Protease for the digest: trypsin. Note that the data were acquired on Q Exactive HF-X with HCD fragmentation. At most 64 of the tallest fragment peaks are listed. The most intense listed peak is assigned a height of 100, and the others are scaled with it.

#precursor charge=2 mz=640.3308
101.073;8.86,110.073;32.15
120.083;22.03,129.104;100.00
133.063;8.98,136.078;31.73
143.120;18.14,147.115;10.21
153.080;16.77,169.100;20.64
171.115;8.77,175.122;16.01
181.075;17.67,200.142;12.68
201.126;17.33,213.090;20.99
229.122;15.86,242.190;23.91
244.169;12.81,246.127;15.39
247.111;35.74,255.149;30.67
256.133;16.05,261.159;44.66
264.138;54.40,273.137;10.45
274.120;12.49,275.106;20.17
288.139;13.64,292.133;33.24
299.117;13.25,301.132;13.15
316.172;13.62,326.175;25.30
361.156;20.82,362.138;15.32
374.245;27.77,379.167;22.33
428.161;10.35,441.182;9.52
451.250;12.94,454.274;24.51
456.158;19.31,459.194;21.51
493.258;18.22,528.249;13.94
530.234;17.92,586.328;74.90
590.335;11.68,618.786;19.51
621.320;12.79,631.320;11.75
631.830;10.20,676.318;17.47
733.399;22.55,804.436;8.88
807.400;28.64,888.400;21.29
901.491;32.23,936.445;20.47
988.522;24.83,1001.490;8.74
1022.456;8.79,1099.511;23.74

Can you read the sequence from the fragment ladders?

For the precursor at m/z 640.3308 in charge state 2+, the neutral mass is 1278.647 Da.

The y series is read from the C-terminus and starts from water plus a proton (19.018):
y1 133.063: +114.045 = N
y2 261.159: +128.096 = K
y3 374.245: +113.086 = L/I
y5 586.328: +212.083 = a gap (could be D + P, in either order)
y6 733.399: +147.071 = F
y7 804.436: +71.037 = A
y8 901.491: +97.055 = P
y9 988.522: +87.031 = S
MH+ exceeds the last y ion by 291.13, corresponding to a gap (could be Q + Y, in either order)

Here is the b series, read from the N-terminus and starting from a proton (1.007):
b2 292.133: +291.126 = a gap (could be Q + Y, in either order)
b3 379.167: +87.034 = S

These singly charged ions give only part of the sequence: {291.126}SPAF{212.083}LKN. I and L are not distinguished.

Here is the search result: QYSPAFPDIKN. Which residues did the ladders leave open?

- QY: calculated 291.122, observed 291.126
- PD: calculated 212.080, observed 212.083
Calculated mass 1278.624 Da; observed 1278.647 Da.

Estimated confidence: 99%
Annotated peaks: y5 = 586.33, a2 = 264.14, y2 = 261.16, b2 = 292.13, y8 = 901.49, Y immonium = 136.08, y3 = 374.25, internal-PDI = 326.18, y9 = 988.52, internal-PDIK = 454.27, internal-IK = 242.19, y6 = 733.40, b3 = 379.17, F immonium = 120.08, b4-NH3 = 459.19, b8-H2O = 888.40, internal-PD = 213.09, b3-H2O = 361.16, internal-PA = 169.10, b2-NH3 = 275.11, b5-NH3 = 530.23, b6-H2O = 676.32, internal-DI-CO = 201.13, internal-SPA = 256.13, internal-DI = 229.12, b3-NH3 = 362.14, internal-PAFPD = 528.25, internal-PAF = 316.17, y8(2+) = 451.25, b2-H2O = 274.12, precursor-H2O(2+) = 631.32, y1 = 133.06, y7 = 804.44, a1 = 101.07, b9-H2O = 1001.49